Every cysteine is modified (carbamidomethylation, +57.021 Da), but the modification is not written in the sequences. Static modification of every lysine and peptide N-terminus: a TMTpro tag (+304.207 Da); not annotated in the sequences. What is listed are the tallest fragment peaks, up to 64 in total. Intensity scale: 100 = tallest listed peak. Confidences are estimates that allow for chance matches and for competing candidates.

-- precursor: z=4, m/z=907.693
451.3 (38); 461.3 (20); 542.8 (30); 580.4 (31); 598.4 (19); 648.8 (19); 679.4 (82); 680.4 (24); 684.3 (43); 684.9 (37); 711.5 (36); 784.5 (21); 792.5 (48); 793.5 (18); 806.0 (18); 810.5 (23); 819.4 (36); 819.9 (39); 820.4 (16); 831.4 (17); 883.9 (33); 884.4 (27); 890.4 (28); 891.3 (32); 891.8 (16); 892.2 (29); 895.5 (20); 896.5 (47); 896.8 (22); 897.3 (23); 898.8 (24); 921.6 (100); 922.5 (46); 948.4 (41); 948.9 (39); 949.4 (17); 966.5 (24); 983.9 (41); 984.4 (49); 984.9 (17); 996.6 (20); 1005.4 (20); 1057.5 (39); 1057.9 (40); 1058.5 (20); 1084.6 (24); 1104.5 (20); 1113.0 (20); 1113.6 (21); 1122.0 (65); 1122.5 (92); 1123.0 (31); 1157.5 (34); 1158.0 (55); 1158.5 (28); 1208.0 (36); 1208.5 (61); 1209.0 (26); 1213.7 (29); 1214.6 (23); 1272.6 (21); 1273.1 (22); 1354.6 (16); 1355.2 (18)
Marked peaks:
- 580.4: b3
- 679.4: b4
- 680.4: b4 M+1
- 792.5: b5
- 793.5: b5 M+1
- 806.0: y23^3+
- 819.4: y16^2+
- 883.9: y17^2+
- 921.6: b6
- 922.5: b6 M+1
- 948.4: y18^2+
- 984.4: y19^2+
- 996.6: y10
- 1057.9: y20^2+
- 1084.6: b7
- 1122.5: y21^2+
- 1158.0: y22^2+
- 1208.5: y23^2+
- 1213.7: b8
- 1214.6: b8 M+1
- 1273.1: y24^2+
- 1354.6: y25^2+
Sequence: GFAVLEYETAEM(+15.99)AEEAQQQADGLSLGGSHLR
Confidence in the match: 0.90
Chemical formula: C149[13C]7H244N40[15N]2O55S
Calculated mass: 3626.7483 Da
Intensity explained: 44%
Bonds covered: 14 of 30
Organism: Homo sapiens

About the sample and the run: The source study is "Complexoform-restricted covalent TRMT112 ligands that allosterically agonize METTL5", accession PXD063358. The sample under study is from Homo sapiens. Sample conditions: strain: Ramos; material: cells; extract: streptavidin enrichment of probe-labelled proteins (protein-directed ABPP); method: TMT multiplex, MS3, Orbitrap; multiplexed conditions: DMSO or competitors FWG-1A, FWG-1B, FWG-2A, FWG-2B (50 µM, 3 h) followed by alkyne probes FWG-3A, FWG-3B, FWG-4A, FWG-4B (10 µM, 1 h); fraction: 06. The enzyme used for digestion was trypsin. The peptide ions were fragmented by CID. The fragment scans are low resolution (about ±0.5 m/z).